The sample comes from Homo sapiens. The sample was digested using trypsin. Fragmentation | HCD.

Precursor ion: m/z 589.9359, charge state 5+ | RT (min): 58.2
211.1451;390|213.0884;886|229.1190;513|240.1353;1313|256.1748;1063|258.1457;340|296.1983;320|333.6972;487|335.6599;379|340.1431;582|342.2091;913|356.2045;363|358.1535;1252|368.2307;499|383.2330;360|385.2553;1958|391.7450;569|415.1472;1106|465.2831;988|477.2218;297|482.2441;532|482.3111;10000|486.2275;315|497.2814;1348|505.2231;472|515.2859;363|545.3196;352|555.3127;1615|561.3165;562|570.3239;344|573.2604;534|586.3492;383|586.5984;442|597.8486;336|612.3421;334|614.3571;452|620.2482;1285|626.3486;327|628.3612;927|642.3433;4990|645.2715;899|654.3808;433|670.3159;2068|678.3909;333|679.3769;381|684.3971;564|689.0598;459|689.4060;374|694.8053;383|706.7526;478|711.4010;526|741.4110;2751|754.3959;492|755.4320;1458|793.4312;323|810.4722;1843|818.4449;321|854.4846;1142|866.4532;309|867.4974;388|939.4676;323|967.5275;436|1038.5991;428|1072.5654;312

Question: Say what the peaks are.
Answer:
mz,ion
482.3111,y4
642.3433,y5
741.4110,y6
385.2553,y3
810.4722,b7
497.2814,b4-H2O
240.1353,b2-H2O
854.4846,y7
465.2831,y4-NH3
561.3165,b10-H2O++
711.4010,b6
229.1190,internal VE
368.2307,b3-H2O
1038.5991,b9
211.1451,internal PI
515.2859,b4
356.2045,b6++
570.3239,b10++
258.1457,b2
612.3421,b5
793.4312,b7-NH3
296.1983,internal PVV

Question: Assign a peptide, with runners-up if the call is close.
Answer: KEKEPVVVETVEEKKEPILVC[+57.0215]PPLR (almost certain)

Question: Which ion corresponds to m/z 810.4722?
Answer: m/z 810.4722 is identified as b7, representing the first 7 residues (KEKEPVV), charge 1+.